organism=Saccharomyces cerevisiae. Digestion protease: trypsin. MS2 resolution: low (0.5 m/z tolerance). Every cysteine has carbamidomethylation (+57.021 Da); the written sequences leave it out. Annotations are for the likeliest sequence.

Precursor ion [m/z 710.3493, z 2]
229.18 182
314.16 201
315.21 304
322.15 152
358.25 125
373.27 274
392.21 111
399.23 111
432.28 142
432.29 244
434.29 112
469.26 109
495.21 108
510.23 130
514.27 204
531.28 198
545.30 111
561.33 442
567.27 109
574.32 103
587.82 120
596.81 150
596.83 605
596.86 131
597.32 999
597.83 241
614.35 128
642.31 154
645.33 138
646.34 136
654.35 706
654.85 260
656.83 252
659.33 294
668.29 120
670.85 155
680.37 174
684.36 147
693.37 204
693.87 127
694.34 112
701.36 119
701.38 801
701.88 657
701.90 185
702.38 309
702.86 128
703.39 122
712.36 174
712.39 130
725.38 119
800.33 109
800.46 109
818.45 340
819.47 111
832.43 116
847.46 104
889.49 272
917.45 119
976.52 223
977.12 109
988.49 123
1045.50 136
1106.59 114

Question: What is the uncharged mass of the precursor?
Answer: 1418.684 Da; that is (m/z − 1.00728) times 2.

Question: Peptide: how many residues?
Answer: 13 residues in total.

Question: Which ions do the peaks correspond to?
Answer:
- 432.29: y4
- 561.33: y5
- 818.45: y7
- 889.49: y8
- 976.52: y9
- 596.83: y11^2
- 315.21: b3
- 531.28: b5
- 988.49: b9
- 1045.50: b10
- 358.25: y3-NH3
- 800.46: y7-H2O
- 514.27: b5-NH3
- 712.36: b7-H2O
- 574.32: a6
- 701.38: p-H2O^2
- 819.47: y7 isotope

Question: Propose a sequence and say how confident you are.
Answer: LNSESAKEEGVEK
How sure: 99%

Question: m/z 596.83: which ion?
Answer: The annotation at m/z 596.83 is y11^2, which stands for the last 11 residues (SESAKEEGVEK), charge 2+.